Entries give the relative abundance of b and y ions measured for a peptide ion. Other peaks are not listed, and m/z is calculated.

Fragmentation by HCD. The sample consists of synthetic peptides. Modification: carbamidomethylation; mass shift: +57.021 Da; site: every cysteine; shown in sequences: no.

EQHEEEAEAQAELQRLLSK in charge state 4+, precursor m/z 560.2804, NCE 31
productMz: 147.113 | intensity: 17 | label: y1,
productMz: 234.145 | intensity: 27 | label: y2,
productMz: 347.229 | intensity: 3 | label: y3,
productMz: 372.740 | intensity: 5 | label: y6^2,
productMz: 391.651 | intensity: 9 | label: b6^2,
productMz: 395.167 | intensity: 9 | label: b3,
productMz: 427.170 | intensity: 14 | label: b7^2,
productMz: 429.282 | intensity: 15 | label: y7^2,
productMz: 491.691 | intensity: 5 | label: b8^2,
productMz: 493.803 | intensity: 17 | label: y8^2,
productMz: 524.210 | intensity: 8 | label: b4,
productMz: 529.322 | intensity: 88 | label: y9^2,
productMz: 593.351 | intensity: 50 | label: y10^2,
productMz: 616.414 | intensity: 5 | label: y5,
productMz: 628.870 | intensity: 100 | label: y11^2,
productMz: 653.253 | intensity: 14 | label: b5,
productMz: 693.391 | intensity: 52 | label: y12^2,
productMz: 728.910 | intensity: 26 | label: y13^2,
productMz: 744.473 | intensity: 9 | label: y6,
productMz: 782.295 | intensity: 21 | label: b6,
productMz: 853.332 | intensity: 42 | label: b7,
productMz: 857.557 | intensity: 11 | label: y7,
productMz: 982.375 | intensity: 12 | label: b8,
productMz: 986.599 | intensity: 11 | label: y8,
productMz: 1057.636 | intensity: 14 | label: y9

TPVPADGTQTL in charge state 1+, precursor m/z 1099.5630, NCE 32
productMz: 199.108 | intensity: 8 | label: b2,
productMz: 298.176 | intensity: 14 | label: b3,
productMz: 361.208 | intensity: 3 | label: y3,
productMz: 395.229 | intensity: 5 | label: b4,
productMz: 466.266 | intensity: 7 | label: b5,
productMz: 581.293 | intensity: 12 | label: b6,
productMz: 634.304 | intensity: 3 | label: y6,
productMz: 638.314 | intensity: 3 | label: b7,
productMz: 705.341 | intensity: 2 | label: y7,
productMz: 739.362 | intensity: 6 | label: b8,
productMz: 802.394 | intensity: 100 | label: y8,
productMz: 867.421 | intensity: 6 | label: b9,
productMz: 901.463 | intensity: 6 | label: y9,
productMz: 968.468 | intensity: 3 | label: b10,
productMz: 998.515 | intensity: 3 | label: y10

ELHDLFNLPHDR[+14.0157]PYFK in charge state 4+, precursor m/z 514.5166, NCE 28
productMz: 147.113 | intensity: 3 | label: y1,
productMz: 243.134 | intensity: 1 | label: b2,
productMz: 294.181 | intensity: 3 | label: y2,
productMz: 358.522 | intensity: 18 | label: y8^3,
productMz: 380.193 | intensity: 3 | label: b3,
productMz: 396.217 | intensity: 1 | label: y9^3,
productMz: 420.224 | intensity: 1 | label: y6^2,
productMz: 435.211 | intensity: 1 | label: b7^2,
productMz: 483.254 | intensity: 1 | label: y11^3,
productMz: 488.754 | intensity: 18 | label: y7^2,
productMz: 495.220 | intensity: 6 | label: b4,
productMz: 537.280 | intensity: 100 | label: y8^2,
productMz: 554.297 | intensity: 2 | label: y4,
productMz: 593.822 | intensity: 5 | label: y9^2,
productMz: 604.978 | intensity: 10 | label: y14^3,
productMz: 608.304 | intensity: 9 | label: b5,
productMz: 636.985 | intensity: 4 | label: b15^3,
productMz: 650.844 | intensity: 13 | label: y10^2,
productMz: 724.378 | intensity: 8 | label: y11^2,
productMz: 755.372 | intensity: 6 | label: b6,
productMz: 839.441 | intensity: 6 | label: y6,
productMz: 869.415 | intensity: 16 | label: b7,
productMz: 976.500 | intensity: 3 | label: y7,
productMz: 1073.553 | intensity: 3 | label: y8